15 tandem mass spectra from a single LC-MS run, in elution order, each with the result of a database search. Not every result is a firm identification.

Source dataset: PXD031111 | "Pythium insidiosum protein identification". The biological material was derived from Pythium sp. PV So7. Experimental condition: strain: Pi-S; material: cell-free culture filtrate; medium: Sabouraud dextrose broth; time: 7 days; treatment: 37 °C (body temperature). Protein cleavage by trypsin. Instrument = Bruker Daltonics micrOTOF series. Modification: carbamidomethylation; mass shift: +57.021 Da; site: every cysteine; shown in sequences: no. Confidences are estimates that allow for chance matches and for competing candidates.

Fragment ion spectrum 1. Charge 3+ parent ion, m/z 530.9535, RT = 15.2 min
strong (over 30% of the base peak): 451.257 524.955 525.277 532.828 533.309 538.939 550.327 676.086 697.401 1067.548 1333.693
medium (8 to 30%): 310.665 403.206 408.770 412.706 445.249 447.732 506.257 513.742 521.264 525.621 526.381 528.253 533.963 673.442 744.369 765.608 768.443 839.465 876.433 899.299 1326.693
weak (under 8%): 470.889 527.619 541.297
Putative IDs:
  EKHDKNAAFVIYR: 0.90
PTMs: none
Molecular formula: C72H111N21O20
Intensity explained: 44%
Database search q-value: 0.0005
Order not fixed by the main ion series: E1-K2, H3-N6, V10-R13
Peaks accounted for:
ion	m/z
y4+	550.327
y5+	697.401
y6+	768.443
y7+	839.465
y11+	1333.693
b8++	447.732
b9++	521.264
y4-NH3+	533.309
b5-H2O++	310.665
b7-H2O++	403.206
b8-H2O+	876.433
p-H2O+++	524.955
p-NH3+++	525.277

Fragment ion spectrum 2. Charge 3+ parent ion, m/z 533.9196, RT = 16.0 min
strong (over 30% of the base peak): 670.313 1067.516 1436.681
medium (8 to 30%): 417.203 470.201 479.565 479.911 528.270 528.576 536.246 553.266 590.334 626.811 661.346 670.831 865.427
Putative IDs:
  YPSFANSGDATADKR: 0.90
PTMs: none
Molecular formula: C68H102N20O25
Intensity explained: 47%
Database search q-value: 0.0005
Order not fixed by the main ion series: A5-S7, G8-A10, T11-R15
Peaks accounted for:
ion	m/z
y5+	590.334
y8++	417.203
y11++	553.266
y12++	626.811
y13++	670.313
y14+	1436.681
y14+++	479.565

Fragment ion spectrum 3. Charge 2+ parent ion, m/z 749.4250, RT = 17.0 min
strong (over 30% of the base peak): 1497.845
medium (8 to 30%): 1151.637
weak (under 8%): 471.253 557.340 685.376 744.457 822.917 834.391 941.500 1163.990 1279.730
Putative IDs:
  AFKPLPSPDELRK: 0.90
PTMs: none
Molecular formula: C69H112N18O19
Intensity explained: 27%
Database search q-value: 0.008
Order not fixed by the main ion series: A1-F2, P4-L5, P6-K13
Peaks accounted for:
ion	m/z
y8+	941.500
y8++	471.253
y10+	1151.637
y11+	1279.730
b5+	557.340

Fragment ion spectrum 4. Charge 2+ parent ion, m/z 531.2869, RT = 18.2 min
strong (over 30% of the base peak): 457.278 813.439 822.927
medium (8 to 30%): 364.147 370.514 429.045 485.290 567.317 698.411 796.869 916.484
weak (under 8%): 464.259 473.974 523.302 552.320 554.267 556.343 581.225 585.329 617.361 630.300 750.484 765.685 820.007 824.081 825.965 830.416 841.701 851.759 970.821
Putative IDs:
  TFDIQPGGVK: 0.90
PTMs: none
Molecular formula: C48H76N12O15
Intensity explained: 36%
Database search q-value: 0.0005
Order not fixed by the main ion series: T1-F2, Q5-K10
Peaks accounted for:
ion	m/z
y6+	585.329
y7+	698.411
y8+	813.439
b3+	364.147

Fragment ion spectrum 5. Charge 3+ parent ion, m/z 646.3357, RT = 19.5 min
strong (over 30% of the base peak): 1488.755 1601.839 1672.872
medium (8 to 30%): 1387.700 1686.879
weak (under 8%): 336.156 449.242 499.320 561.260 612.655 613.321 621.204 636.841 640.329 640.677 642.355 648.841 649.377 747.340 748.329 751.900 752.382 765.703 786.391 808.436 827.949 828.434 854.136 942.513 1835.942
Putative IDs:
  TYALTDCDVRPVITNAK: 0.90
PTMs: only the fixed ones
Molecular formula: C83H137N23O28S
Intensity explained: 86%
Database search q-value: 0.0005
Order not fixed by the main ion series: C7-D8, V9-K17
Peaks accounted for:
ion	m/z
y9++	499.320
y11++	636.841
y12+	1387.700
y13+	1488.755
y14+	1601.839
y15+	1672.872
y16+	1835.942
y16+++	612.655
b3+	336.156
b4+	449.242
y15-NH3++	828.434
p-H2O+++	640.329

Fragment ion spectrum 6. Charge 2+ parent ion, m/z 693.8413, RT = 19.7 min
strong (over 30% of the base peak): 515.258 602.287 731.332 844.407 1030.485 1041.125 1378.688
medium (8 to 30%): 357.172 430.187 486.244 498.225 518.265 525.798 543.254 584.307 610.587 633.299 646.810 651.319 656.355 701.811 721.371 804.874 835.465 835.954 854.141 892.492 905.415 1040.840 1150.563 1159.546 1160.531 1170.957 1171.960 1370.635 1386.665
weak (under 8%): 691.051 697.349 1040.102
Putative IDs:
  INEWLESPDAGR: 0.99
PTMs: none
Molecular formula: C60H91N17O21
Intensity explained: 44%
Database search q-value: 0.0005
Order not fixed by the main ion series: I1-N2, P8-R12
Peaks accounted for:
ion	m/z
y5+	515.258
y6+	602.287
y7+	731.332
y8+	844.407
y9+	1030.485
y10+	1159.546
b3+	357.172
b4+	543.254
y5-NH3+	498.225
p+	1386.665

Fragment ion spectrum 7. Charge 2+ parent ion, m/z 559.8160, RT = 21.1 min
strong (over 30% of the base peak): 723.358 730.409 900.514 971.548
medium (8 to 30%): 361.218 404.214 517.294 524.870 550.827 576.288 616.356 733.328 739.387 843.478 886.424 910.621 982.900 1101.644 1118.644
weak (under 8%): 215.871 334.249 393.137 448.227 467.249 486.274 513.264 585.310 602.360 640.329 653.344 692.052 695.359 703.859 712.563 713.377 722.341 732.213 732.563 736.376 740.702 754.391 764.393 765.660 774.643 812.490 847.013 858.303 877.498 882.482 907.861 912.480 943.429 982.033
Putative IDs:
  FAGINVIDAAK: 0.99
PTMs: none
Molecular formula: C51H83N13O15
Intensity explained: 47%
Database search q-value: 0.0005
Order not fixed by the main ion series: D8-K11
Peaks accounted for:
ion	m/z
y4+	404.214
y5+	517.294
y6+	616.356
y7+	730.409
y8+	843.478
y9+	900.514
y10+	971.548
y10++	486.274
y7-NH3+	713.377
y9-H2O+	882.482
b6-NH3+	585.310

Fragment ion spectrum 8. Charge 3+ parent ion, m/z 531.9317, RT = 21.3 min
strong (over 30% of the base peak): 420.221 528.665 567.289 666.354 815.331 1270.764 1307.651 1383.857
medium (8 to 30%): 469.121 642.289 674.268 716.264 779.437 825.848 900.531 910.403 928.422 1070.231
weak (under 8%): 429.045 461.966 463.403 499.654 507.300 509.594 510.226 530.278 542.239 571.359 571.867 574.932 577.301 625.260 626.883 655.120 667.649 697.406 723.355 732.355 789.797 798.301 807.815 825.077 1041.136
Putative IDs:
  ATNPGDCVLVFGSTR: 0.90
PTMs: only the fixed ones
Molecular formula: C67H108N20O23S
Intensity explained: 53%
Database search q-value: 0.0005
Order not fixed by the main ion series: A1-N3, P4-C7, G12-R15
Peaks accounted for:
ion	m/z
y4+	420.221
y5+	567.289
y6+	666.354
y7+	779.437
y12+	1307.651
b7+	716.264
b8+	815.331
b9+	928.422
b8-NH3+	798.301
b9-H2O+	910.403
internal-PGDCVL	642.289

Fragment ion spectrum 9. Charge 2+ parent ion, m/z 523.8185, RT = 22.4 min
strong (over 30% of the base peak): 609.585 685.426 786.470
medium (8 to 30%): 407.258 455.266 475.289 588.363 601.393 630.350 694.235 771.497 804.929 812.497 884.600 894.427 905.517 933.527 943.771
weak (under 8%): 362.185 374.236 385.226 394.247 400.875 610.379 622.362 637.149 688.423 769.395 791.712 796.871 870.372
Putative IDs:
  LFTPITLGGK: 0.98
PTMs: none
Molecular formula: C50H83N11O13
Intensity explained: 42%
Order not fixed by the main ion series: F2-T3, G8-K10
Peaks accounted for:
ion	m/z
y4+	374.236
y5+	475.289
y6+	588.363
y7+	685.426
y9+	933.527
b7+	786.470
y8-NH3++	385.226

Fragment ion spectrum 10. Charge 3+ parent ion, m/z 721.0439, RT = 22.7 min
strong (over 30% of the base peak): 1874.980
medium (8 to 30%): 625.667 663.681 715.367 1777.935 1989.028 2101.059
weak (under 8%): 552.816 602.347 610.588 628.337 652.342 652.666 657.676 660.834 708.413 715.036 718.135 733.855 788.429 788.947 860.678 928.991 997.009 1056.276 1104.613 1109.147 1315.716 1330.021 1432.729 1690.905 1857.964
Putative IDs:
  ATNPSDCVLVFNDVRLNVK: 0.90
PTMs: only the fixed ones
Molecular formula: C93H153N27O30S
Intensity explained: 79%
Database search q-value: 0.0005
Order not fixed by the main ion series: A1-T2, V8-L9, F11-K19
Peaks accounted for:
ion	m/z
y9+	1104.613
y9++	552.816
y10++	602.347
y12++	708.413
y13++	788.429
y14+	1690.905
y15+	1777.935
y16+	1874.980
y16+++	625.667
y17+	1989.028
y17+++	663.681
y16-NH3+	1857.964
y16-H2O++	928.991
p-H2O+++	715.036
p-NH3+++	715.367

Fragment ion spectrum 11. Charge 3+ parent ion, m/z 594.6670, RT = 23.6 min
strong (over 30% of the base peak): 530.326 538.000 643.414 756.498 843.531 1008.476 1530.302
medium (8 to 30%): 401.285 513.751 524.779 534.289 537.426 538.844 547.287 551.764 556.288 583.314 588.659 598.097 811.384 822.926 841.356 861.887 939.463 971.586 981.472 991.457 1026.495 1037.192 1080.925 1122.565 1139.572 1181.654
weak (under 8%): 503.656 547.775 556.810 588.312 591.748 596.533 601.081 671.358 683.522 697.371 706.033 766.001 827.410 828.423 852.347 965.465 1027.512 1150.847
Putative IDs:
  YKELYNQSLLELIR: 0.99
PTMs: none
Molecular formula: C82H132N20O24
Intensity explained: 53%
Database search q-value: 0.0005
Order not fixed by the main ion series: Y1-L4, Y5-N6, L12-R14
Peaks accounted for:
ion	m/z
y3+	401.285
y4+	530.326
y5+	643.414
y6+	756.498
y7+	843.531
y8+	971.586
b4+	534.289
b6+	811.384
b7+	939.463
b8+	1026.495
b8++	513.751
b9+	1139.572
b8-H2O+	1008.476
b9-NH3+	1122.565
p-H2O+++	588.659

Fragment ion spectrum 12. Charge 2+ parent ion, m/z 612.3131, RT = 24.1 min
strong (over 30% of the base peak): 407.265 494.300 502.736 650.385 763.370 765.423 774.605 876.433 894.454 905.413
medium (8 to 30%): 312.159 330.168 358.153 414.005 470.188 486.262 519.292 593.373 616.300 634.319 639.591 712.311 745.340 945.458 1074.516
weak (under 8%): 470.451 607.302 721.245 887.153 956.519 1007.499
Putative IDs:
  ESIEDGVSKFL: 0.99
PTMs: none
Molecular formula: C54H86N12O20
Intensity explained: 55%
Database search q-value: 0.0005
Order not fixed by the main ion series: E1-I3, F10-L11
Peaks accounted for:
ion	m/z
y3+	407.265
y4+	494.300
y5+	593.373
y6+	650.385
y7+	765.423
y8+	894.454
b3+	330.168
b9+	945.458
y8-H2O+	876.433
b3-H2O+	312.159
b7-H2O+	712.311
b10-H2O+	1074.516

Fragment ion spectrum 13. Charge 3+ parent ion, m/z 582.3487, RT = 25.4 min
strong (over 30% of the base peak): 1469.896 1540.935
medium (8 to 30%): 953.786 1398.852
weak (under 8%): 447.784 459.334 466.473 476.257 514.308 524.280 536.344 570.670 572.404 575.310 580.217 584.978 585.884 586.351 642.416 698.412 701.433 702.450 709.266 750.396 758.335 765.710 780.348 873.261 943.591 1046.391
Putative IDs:
  GFAADIVKLEEILKAK: 0.99
PTMs: none
Molecular formula: C81H137N19O23
Intensity explained: 74%
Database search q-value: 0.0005
Order not fixed by the main ion series: G1-F2, L9-E11, L13-K16
Peaks accounted for:
ion	m/z
y4+	459.334
y5+	572.404
y8+	943.591
y9++	536.344
y10++	585.884
y11++	642.416
y12+	1398.852
y13+	1469.896
y14+	1540.935

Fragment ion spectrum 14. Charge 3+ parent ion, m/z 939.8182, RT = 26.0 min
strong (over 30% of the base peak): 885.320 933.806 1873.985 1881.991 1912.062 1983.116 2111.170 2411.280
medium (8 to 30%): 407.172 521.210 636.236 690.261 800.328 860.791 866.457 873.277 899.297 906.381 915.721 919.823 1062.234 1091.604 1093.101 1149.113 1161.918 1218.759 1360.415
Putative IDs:
  YGWNDAQAPVIIQSFEPTNLRELR: 0.90
PTMs: none
Molecular formula: C127H193N35O38
Intensity explained: 64%
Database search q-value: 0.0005
Order not fixed by the main ion series: Y1-G2, P9-R24
Peaks accounted for:
ion	m/z
y16+	1912.062
y17+	1983.116
y18+	2111.170
y19++	1091.604
y20++	1149.113
y21+	2411.280
y22+++	866.457
b3+	407.172
b4+	521.210
b5+	636.236
b8+	906.381
b6-NH3+	690.261
p-H2O+++	933.806

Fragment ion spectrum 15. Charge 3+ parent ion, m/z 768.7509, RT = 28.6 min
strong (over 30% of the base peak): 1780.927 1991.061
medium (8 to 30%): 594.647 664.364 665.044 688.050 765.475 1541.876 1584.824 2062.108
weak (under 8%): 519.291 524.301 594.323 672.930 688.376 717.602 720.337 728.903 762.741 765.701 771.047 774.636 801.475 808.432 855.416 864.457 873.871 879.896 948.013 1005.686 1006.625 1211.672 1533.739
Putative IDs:
  ELAPIPVGANAYDVFKDFIPK: 0.60
Peaks accounted for:
ion	m/z
y14+	1584.824
y16+	1780.927
y18+	1991.061
y18+++	664.364
y19+	2062.108
b5+	524.301
p-H2O+++	762.741